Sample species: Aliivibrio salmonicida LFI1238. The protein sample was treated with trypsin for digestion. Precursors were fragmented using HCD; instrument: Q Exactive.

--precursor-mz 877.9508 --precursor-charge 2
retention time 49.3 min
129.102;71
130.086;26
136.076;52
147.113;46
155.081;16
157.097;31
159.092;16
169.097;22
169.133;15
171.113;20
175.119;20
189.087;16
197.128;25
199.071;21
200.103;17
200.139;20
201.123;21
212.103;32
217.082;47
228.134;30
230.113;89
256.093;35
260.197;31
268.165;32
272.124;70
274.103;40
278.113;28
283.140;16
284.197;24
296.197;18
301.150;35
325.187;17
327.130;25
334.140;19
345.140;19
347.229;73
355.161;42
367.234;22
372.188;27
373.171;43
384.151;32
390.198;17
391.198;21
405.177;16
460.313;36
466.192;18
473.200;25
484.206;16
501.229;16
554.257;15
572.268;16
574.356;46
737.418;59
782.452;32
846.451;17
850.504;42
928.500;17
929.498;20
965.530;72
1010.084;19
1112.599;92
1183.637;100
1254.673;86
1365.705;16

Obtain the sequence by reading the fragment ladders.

From precursor m/z 877.9508 and charge 2+, the neutral mass comes to 1753.887 Da.

Reading the y ions from the C-terminus, with water plus a proton (19.018) as the start:
y1 147.113: +128.095 = K
y2 260.197: +113.084 = L/I
y3 347.229: +87.032 = S
y4 460.313: +113.084 = L/I
y5 574.356: +114.043 = N
y6 737.418: +163.062 = Y
y7 850.504: +113.086 = L/I
y8 965.530: +115.026 = D
y9 1112.599: +147.069 = F
y10 1183.637: +71.038 = A
y11 1254.673: +71.036 = A
From the last y ion to the whole peptide (MH+): 500.22 = a stretch that the mass alone does not identify

Beginning at a proton (1.007), read the b ions from the N-terminus:
b? 157.097: +156.090 = maybe R, or G + V; order not shown
b? 272.124: +115.027 = D
b? 373.171: +101.047 = T
b? 501.229: +128.058 = Q
b? 572.268: +71.039 = A

From these steps alone: [156.090]DTQAAFDLYNLSLK. Mass does not tell L from I, so L stands for either.

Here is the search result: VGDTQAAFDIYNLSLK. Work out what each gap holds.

VG weighs 156.090, for the gap of 156.090.
Whole peptide: calculated 1753.889 Da, measured 1753.887.

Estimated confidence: near certain
Labelled peaks: 147.11 [y1], 260.20 [y2], 347.23 [y3], 460.31 [y4], 574.36 [y5], 737.42 [y6], 850.50 [y7], 965.53 [y8], 1112.60 [y9], 1183.64 [y10], 1254.67 [y11], 157.10 [b2], 272.12 [b3], 373.17 [b4], 501.23 [b5], 572.27 [b6], 130.09 [y1-NH3], 1365.71 [y12-NH3], 355.16 [b4-H2O], 484.21 [b5-NH3], 554.26 [b6-H2O], 129.10 [a2], 189.09 [DT-CO internal], 199.07 [DT-H2O internal], 200.10 [QA internal], 200.14 [NL-CO internal], 201.12 [LS internal], 212.10 [TQ-H2O internal], 217.08 [DT internal], 228.13 [NL internal], 230.11 [TQ internal], 256.09 [GDT-H2O internal], 274.10 [GDT internal], 278.11 [YN internal], 283.14 [TQA-H2O internal], 301.15 [TQA internal], 327.13 [DTQ-H2O internal], 334.14 [AFD internal], 345.14 [DTQ internal], 372.19 [TQAA internal], 391.20 [IYN internal], 405.18 [AAFD internal], 136.08 [Y immonium]